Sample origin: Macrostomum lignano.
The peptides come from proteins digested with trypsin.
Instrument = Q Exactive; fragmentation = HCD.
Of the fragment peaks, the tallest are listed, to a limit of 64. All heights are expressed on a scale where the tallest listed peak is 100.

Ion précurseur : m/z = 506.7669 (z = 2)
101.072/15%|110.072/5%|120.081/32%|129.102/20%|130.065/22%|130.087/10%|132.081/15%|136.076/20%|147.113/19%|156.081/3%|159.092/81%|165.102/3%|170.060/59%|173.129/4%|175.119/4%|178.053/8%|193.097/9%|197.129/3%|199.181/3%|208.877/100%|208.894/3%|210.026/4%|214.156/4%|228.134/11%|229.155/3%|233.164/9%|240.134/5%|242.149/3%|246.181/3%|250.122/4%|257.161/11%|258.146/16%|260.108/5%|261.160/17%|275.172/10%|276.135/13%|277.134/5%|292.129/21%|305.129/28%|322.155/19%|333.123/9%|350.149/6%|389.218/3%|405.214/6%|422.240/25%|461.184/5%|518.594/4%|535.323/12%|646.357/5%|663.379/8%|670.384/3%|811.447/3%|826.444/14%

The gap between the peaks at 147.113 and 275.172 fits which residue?
It works out to 128.059, which fits glutamine (Q) (residue mass 128.059).

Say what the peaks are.
  101.072 imm. Q
  120.081 imm. F
  129.102 y1-H2O
  130.087 y1-NH3
  136.076 imm. Y
  147.113 y1
  159.092 imm. W
  257.161 y2-H2O
  258.146 y2-NH3
  275.172 y2
  322.155 a2
  350.149 b2
  389.218 int(QIF)
  405.214 y3-NH3
  422.240 y3
  461.184 b3-NH3
  535.323 y4
  646.357 y5-NH3
  663.379 y5
  826.444 y6

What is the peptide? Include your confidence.
  WYQIFQK [confident, 99%]

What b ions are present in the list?
b2.

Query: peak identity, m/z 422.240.
The ion y3 accounts for m/z 422.240: the last 3 residues (FQK), charge 1+.